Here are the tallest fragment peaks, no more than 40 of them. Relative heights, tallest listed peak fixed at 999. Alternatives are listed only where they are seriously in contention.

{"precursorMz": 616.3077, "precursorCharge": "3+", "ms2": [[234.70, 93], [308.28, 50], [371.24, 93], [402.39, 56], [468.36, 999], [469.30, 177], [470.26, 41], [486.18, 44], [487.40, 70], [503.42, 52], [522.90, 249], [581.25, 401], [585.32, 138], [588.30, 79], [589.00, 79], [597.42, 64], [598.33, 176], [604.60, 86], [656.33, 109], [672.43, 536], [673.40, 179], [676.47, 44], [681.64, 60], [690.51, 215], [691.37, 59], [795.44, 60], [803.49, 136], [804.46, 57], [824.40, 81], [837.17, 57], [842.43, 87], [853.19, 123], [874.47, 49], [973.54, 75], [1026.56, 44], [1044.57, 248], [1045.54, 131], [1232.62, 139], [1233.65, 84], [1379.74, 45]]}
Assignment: AADLDVASVMAMGFPPVR, 99%
Monoisotopic mass: 1845.9117 Da; Error: -5.7 ppm; Share of listed intensity explained: 86%; Protein: Uncharacterized protein (CHLRE_16g695050v5, A0A2K3CS97); Taxon: Chlamydomonas reinhardtii; Precursor neutral mass: 1845.901 Da
Interpreted peaks:
- 234.70: y4 2+
- 308.28: y5 2+
- 371.24: y3 or b4
- 402.39: y7 2+
- 468.36: y4
- 469.30: y4 isotope
- 486.18: b5
- 487.40: b10 2+
- 503.42: y9 2+
- 522.90: b11 2+
- 585.32: b6
- 588.30: b12 2+
- 597.42: y5-H2O
- 598.33: y5-NH3
- 656.33: b7
- 672.43: y6
- 673.40: y6 isotope
- 690.51: b14 2+
- 795.44: y15 2+
- 803.49: y7
- 804.46: y7 isotope
- 824.40: b9-H2O
- 837.17: b17 2+
- 842.43: b9
- 853.19: y16 2+
- 874.47: y8
- 973.54: b10
- 1026.56: b11-H2O
- 1044.57: b11
- 1045.54: b11 isotope
- 1232.62: b13
- 1233.65: b13 isotope
- 1379.74: b14

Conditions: Organism: Chlamydomonas reinhardtii. Experimental condition: run type: fraction series; strain: UTEX 2337 (cell wall-less); material: whole cells; extract: nuclear extract (CelLytic PN kit); method: size exclusion fractionation (BioSep-SEC-s4000), Orbitrap Fusion; fraction: 34. Enzymatic digestion was performed using trypsin. Expect fragment mass errors of up to 0.5 m/z.